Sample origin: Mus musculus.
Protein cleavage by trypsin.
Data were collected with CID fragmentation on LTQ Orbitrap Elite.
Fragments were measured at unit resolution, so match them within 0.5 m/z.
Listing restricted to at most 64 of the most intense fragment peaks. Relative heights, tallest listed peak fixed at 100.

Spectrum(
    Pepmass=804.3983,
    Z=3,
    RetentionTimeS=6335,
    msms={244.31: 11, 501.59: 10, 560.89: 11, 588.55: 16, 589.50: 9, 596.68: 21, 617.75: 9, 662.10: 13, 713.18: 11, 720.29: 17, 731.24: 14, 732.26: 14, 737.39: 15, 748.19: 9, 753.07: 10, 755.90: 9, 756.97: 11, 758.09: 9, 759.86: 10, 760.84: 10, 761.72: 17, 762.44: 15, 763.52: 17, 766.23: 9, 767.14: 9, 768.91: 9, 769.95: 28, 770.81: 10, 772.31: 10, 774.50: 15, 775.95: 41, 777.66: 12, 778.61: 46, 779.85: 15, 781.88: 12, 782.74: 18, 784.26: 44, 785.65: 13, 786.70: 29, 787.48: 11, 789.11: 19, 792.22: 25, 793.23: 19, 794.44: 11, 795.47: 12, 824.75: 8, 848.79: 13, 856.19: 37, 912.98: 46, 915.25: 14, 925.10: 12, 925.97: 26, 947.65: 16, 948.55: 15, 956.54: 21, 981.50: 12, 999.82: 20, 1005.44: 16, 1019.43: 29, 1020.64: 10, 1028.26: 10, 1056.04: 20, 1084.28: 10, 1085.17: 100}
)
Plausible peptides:
  [+57.0215]-VAMQDATAQM[+15.9949]AMLQFISSGLPK (prob. 0.20)
  VAM[+57.0215]QDATAQM[+15.9949]AMLQFISSGLPK (prob. 0.10)
  VAMQD[+57.0215]ATAQM[+15.9949]AMLQFISSGLPK (prob. 0.05)
The peaks do not settle the modification site.
Fragment matches (top candidate): y2 = 244.31, b12^2 = 662.10, y14^2 = 784.26, b15^2 = 856.19, b19^2 = 1028.26